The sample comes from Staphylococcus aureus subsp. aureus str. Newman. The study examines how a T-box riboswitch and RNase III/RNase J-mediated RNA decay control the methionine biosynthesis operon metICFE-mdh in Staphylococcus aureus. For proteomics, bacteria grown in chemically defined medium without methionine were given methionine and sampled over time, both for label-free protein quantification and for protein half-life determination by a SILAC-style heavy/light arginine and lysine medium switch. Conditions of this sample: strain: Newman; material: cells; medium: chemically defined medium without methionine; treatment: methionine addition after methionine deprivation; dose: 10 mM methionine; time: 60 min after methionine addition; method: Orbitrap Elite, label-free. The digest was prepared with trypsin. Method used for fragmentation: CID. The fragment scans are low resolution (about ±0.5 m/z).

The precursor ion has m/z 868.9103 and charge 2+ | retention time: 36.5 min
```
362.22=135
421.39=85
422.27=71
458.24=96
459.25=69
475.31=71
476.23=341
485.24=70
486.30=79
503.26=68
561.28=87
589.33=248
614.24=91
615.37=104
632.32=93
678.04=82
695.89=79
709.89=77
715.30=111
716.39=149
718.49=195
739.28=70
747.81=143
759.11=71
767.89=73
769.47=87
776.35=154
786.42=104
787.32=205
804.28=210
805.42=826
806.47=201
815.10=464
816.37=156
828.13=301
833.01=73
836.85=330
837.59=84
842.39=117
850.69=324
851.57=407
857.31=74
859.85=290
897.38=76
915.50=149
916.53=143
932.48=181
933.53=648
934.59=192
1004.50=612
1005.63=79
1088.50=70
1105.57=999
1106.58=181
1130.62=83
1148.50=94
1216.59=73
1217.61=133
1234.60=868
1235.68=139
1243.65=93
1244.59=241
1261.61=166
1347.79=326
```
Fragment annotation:
ion	m/z
y3	362.22
y4	476.23
y5	589.33
y6	718.49
y7	805.42
y8	933.53
y9	1004.50
y10	1105.57
y11	1234.60
y12	1347.79
y13++	747.81
b5	503.26
b6	632.32
b8	804.28
b9	932.48
b11	1148.50
b12	1261.61
y10-NH3	1088.50
y11-H2O	1216.59
y11-NH3	1217.61
b5-H2O	485.24
b5-NH3	486.30
b6-H2O	614.24
b6-NH3	615.37
b7-H2O	715.30
b7-NH3	716.39
b8-H2O	786.42
b8-NH3	787.32
b12-H2O	1243.65
b12-NH3	1244.59
a5	475.31
y4-H2O or y8-H2O++	458.24
y14++ or a8	776.35
y8-H2O or b9-NH3	915.50
prec-H2O++	859.85
y7 13C	806.47
y8 13C	934.59
y9 13C	1005.63
y10 13C	1106.58
y11 13C	1235.68
Peptide matches:
- ANGM(+15.99)IETAQSEINSQK	very high, 99%
PTMs: oxidation on M4
Molecular formula: C69H117N21O29S
Theoretical neutral mass: 1735.8047 Da
Mass error: +0.8 ppm
Explained intensity: 73%
Bond coverage: 11 of 15
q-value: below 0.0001
Species: Staphylococcus aureus
Order not shown by the fragments: A1-G3, S14-K16